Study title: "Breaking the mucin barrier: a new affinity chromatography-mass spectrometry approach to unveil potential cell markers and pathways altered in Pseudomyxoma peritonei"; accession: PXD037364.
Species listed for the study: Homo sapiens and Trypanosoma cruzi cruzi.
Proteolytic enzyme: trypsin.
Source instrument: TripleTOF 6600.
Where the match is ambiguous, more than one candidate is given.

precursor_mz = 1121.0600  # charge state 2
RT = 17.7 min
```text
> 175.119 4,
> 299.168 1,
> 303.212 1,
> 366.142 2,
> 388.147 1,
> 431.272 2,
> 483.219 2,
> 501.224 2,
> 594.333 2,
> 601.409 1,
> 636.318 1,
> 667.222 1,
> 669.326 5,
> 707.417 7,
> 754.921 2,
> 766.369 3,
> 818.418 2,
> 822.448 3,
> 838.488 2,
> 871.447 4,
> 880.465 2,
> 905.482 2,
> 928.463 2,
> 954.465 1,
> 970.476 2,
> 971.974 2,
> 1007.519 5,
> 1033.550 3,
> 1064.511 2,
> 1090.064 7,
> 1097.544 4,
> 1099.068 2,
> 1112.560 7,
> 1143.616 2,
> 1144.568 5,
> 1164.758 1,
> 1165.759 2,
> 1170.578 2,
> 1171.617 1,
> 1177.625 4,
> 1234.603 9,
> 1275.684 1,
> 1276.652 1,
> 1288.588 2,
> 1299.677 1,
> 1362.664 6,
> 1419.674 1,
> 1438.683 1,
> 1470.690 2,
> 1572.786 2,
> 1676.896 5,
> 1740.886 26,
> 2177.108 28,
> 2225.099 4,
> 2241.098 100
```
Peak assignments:
y1 +R	175.119
y2 +K	303.212
y3 +Q	431.272
y4 +Y	594.333
y5 +I	707.417
y6 +D	822.448
y8 +QM[Oxidation]	1097.544
y9 +H	1234.603
y10 +Q	1362.664
y12 +PL	1572.786
y14 +PA	1740.886
y15(2+) +D	928.463
y16(2+) +S	971.974
y18(2+) +GQ	1064.511
b3 +LGQ	299.168
b5 +SD	501.224
b7 +PA	669.326
b8 +P	766.369
b10 +LQ	1007.519
b11 +H	1144.568
b13 +QM[Oxidation]	1419.674
y7-CH4SO	905.482
b5-H2O	483.219
b14-CH4SO	1470.690
p-NH3(2+)	1112.560
p	2241.098
internal GQSD	388.147
Proposed peptide: LGQSDPAPLQHQM[Oxidation]DIYQKR
Reliability: firm, 99%
Modified residues: oxidation on M13; Calculated monoisotopic mass: 2240.1008 Da; Error: +2.1 ppm; Bonds covered: 15 of 18; Residues whose order the peaks leave open: G2-Q3, P6-A7, Q12-M13